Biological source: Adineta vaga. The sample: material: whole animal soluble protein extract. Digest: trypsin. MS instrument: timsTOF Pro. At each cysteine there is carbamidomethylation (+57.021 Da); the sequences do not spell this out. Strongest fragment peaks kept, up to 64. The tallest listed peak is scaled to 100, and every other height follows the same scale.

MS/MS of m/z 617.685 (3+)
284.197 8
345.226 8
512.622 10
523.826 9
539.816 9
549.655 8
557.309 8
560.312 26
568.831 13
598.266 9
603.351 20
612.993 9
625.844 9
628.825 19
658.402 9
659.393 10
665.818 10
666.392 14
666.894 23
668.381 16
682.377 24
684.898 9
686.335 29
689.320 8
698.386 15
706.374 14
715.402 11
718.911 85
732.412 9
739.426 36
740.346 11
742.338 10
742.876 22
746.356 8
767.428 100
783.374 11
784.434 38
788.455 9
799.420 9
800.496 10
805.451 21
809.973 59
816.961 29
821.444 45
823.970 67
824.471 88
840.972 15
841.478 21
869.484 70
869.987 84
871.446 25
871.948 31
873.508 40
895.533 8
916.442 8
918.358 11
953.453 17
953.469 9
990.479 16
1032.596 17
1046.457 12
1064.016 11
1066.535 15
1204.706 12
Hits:
1) IGIMPGHIHRPGPIGIVS, near certain
Monoisotopic mass: 1850.0349 Da
Cleavages seen: 12 of 17
Neutral mass: 1850.033 Da
Ions assigned: b15++ 767.428; b16++ 13C 824.471; y14++ 718.911; y17++ 13C 869.987; y17++ 869.484; b16++ 823.970; b17++ 873.508; y15++ 784.434; y8 739.426; b13++ 682.377; y16++ 13C 841.478; y10 1032.596; internal PGHIHR 698.386; y16++ 840.972; b7 706.374; b3 284.197; y9 895.533